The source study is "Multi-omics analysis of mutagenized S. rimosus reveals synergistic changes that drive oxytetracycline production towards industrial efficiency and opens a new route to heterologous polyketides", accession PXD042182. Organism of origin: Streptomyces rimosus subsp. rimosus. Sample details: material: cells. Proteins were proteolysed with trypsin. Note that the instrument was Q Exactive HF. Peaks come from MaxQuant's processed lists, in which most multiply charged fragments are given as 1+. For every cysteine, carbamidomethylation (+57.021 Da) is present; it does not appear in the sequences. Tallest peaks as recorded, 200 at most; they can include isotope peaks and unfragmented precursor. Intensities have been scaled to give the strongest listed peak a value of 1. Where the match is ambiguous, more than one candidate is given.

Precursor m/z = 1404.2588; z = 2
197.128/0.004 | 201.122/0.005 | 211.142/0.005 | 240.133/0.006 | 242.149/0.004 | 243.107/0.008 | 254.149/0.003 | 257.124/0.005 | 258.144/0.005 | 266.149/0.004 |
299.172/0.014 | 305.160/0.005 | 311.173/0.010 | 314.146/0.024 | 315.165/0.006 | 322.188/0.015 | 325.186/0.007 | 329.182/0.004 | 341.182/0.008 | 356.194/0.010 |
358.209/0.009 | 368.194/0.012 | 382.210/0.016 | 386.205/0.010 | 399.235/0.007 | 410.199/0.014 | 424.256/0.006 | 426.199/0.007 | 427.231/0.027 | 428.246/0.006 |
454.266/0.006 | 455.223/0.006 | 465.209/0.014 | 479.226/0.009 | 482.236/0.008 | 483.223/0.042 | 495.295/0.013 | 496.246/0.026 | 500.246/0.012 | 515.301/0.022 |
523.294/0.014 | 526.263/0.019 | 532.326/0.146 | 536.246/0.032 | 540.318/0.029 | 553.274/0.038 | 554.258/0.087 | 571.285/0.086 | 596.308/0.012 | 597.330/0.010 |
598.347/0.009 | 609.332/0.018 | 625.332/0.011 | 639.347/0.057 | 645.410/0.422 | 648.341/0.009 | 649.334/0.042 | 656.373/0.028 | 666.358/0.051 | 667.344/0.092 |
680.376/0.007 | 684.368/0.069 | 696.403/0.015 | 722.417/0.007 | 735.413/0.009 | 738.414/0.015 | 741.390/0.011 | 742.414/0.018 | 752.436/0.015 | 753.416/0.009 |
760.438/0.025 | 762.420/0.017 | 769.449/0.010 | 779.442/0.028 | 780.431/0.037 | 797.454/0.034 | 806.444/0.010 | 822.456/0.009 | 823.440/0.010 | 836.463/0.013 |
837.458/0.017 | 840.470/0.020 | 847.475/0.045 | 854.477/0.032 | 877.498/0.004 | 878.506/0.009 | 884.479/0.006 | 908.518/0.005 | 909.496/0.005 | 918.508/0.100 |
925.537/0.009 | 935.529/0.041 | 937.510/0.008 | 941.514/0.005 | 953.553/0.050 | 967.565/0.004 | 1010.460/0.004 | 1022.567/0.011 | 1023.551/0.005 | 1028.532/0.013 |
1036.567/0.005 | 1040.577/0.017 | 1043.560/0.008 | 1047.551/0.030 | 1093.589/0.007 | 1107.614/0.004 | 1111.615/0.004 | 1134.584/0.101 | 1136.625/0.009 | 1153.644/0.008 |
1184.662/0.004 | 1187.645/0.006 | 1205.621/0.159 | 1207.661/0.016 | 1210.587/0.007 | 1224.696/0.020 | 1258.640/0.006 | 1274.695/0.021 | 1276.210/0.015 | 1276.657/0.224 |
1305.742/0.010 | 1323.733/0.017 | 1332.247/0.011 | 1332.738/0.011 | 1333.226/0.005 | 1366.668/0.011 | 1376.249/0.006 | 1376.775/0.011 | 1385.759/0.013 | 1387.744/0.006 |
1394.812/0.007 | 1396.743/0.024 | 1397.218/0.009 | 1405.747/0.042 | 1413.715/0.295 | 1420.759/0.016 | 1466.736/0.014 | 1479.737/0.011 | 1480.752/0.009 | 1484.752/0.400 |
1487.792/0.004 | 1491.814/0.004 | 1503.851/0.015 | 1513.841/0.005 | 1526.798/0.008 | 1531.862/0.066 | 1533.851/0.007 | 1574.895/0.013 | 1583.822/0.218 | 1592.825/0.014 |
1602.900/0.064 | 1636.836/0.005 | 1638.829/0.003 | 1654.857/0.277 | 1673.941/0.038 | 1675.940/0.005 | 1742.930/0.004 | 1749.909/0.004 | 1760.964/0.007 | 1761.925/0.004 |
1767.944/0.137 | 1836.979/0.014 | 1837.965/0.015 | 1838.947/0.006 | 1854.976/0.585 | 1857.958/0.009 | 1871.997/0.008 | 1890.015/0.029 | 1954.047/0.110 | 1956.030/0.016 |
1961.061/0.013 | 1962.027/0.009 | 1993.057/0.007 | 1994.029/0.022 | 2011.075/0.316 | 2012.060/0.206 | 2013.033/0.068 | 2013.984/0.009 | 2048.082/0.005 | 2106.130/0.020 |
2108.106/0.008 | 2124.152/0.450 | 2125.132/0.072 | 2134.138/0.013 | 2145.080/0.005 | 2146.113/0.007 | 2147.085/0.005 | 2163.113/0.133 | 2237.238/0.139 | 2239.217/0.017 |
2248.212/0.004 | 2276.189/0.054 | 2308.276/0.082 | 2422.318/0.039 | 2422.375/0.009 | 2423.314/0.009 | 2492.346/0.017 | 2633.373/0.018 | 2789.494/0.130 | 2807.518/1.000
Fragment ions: y2+ at 322.188; y4+ at 532.326; y5+ at 645.410; y6+ at 760.438; y7+ at 847.475; y8+ at 918.508; y9+ at 1047.551; y10+ at 1134.584; y11+ at 1205.621; y12+ at 1276.657; y13+ at 1413.715; y14+ at 1484.752; y15+ at 1583.822; y16+ at 1654.857; y17+ at 1767.944; y17++ at 884.479; y18+ at 1854.976; y19+ at 1954.047; y20+ at 2011.075; y21+ at 2124.152; y22+ at 2237.238; y23+ at 2308.276; y24+ at 2422.318; b3+ at 258.144; b4+ at 315.165; b5+ at 386.205; b6+ at 500.246; b7+ at 571.285; b8+ at 684.368; b9+ at 797.454; b10+ at 854.477; b11+ at 953.553; b12+ at 1040.577; b14+ at 1224.696; b16+ at 1394.812; b17+ at 1531.862; b18+ at 1602.900; b19+ at 1673.941; b20+ at 1760.964; b21+ at 1890.015; b22+ at 1961.061; b23+ at 2048.082; b24+ at 2163.113; b25+ at 2276.189; y2-NH3+ at 305.160; y4-NH3+ at 515.301; y12-H2O+ at 1258.640; y14-H2O+ at 1466.736; y16-H2O+ at 1636.836; y18-H2O+ at 1836.979; y20-H2O+ at 1993.057; y20-NH3+ at 1994.029; y21-H2O+ at 2106.130; b3-H2O+ at 240.133; b5-H2O+ at 368.194; b6-H2O+ at 482.236; b6-NH3+ at 483.223; b7-H2O+ at 553.274; b7-NH3+ at 554.258; b8-H2O+ at 666.358; b8-NH3+ at 667.344; b9-H2O+ at 779.442; b9-NH3+ at 780.431; b10-H2O+ at 836.463; b11-H2O+ at 935.529; b12-H2O+ at 1022.567; b12-NH3+ at 1023.551; b13-NH3+ at 1136.625; b14-NH3+ at 1207.661; b17-H2O+ at 1513.841; b21-H2O+ at 1871.997; a5+ at 358.209; a8+ at 656.373; a25+ at 2248.212; parent+ at 2807.518; SL internal at 201.122; LGA internal at 242.149; GAN internal at 243.107; ANA internal at 257.124; NAI internal at 299.172; GANA internal at 314.146; SLGA internal at 329.182; LGAN internal at 356.194; y24+ iso1 at 2423.314
ID: GSLGANAILGVSLAVAHAASEASDLPLFR (0.99)
Formula: C124H203N35O39
Precursor mass error: +1.9 ppm
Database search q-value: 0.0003
Protein: Enolase (eno2, A0ABY3Z4Z2)
Location: 104-132
Neutral mass: 2806.503 Da